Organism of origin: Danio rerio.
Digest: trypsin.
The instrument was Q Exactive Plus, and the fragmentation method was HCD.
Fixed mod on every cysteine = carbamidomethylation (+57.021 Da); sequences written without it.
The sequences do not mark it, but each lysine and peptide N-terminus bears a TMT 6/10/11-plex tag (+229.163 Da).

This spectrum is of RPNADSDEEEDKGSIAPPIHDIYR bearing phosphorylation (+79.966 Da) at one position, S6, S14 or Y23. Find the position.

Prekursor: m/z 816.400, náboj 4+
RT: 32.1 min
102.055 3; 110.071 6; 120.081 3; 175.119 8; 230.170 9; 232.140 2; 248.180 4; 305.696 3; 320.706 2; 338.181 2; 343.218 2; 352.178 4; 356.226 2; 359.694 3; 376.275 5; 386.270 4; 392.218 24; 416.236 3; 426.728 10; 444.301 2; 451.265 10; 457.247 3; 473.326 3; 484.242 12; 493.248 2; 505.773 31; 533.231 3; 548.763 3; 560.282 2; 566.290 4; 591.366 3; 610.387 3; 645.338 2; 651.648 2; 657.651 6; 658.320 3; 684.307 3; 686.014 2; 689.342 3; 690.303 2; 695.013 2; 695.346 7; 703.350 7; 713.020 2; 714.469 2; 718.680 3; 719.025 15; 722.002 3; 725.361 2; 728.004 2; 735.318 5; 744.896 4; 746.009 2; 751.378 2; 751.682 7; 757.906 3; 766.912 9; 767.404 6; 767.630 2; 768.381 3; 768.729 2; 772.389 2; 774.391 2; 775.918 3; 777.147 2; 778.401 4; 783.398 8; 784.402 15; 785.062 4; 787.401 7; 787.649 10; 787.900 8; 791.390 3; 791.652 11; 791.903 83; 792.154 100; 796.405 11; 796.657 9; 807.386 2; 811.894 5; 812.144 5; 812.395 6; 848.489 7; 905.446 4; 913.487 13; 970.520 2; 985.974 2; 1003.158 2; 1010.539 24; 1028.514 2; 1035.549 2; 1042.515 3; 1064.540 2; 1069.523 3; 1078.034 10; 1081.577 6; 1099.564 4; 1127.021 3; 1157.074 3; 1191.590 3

Compatible with b7(2+) at 533.231, y13(2+) at 848.489 and y17(2+) at 1099.564: S6. Not compatible: S14. The signal assigned to y8(2+) at 505.773, y7 at 913.487 and y8 at 1010.539 is compatible with S6 and not with Y23. Site = S6; peptide = RPNADS[Phospho]DEEEDKGSIAPPIHDIYR.

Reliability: 0.99
Ion assignments: 792.15 (precursor-H3PO4(4+) 13C), 791.90 (precursor-H3PO4(4+)), 505.77 (y8(2+)), 1010.54 (y8), 392.22 (b5(2+)), 913.49 (y7), 484.24 (b7-H3PO4(2+)), 426.73 (b6-H3PO4(2+)), 451.27 (y3), 1078.03 (b16-H3PO4(2+)), 230.17 (cleaved tag), 175.12 (y1), 703.35 (y5), 751.68 (b16(3+)), 848.49 (y13(2+)), 1081.58 (y9), 812.40 (precursor-NH3(4+) 13C), 110.07 (H immonium), 812.14 (precursor-NH3(4+)), 735.32 (b11-H3PO4(2+)), 811.89 (precursor-H2O(4+)), 352.18 (y5(2+)), 1099.56 (y17(2+)), 566.29 (y4), 386.27 (b1), 533.23 (b7(2+)), 1127.02 (b16(2+)), 1191.59 (y19-H3PO4(2+)), 457.25 (y7(2+)), 1042.52 (b15-H3PO4(2+)), 102.06 (E immonium), 1157.07 (y18(2+)), 548.76 (b8-H3PO4(2+)), 728.00 (b15(3+)), 560.28 (int. PPIHD), 970.52 (y15(2+)), 690.30 (b14(3+)), 1064.54 (y9-NH3), 338.18 (y2), 985.97 (b14-H3PO4(2+))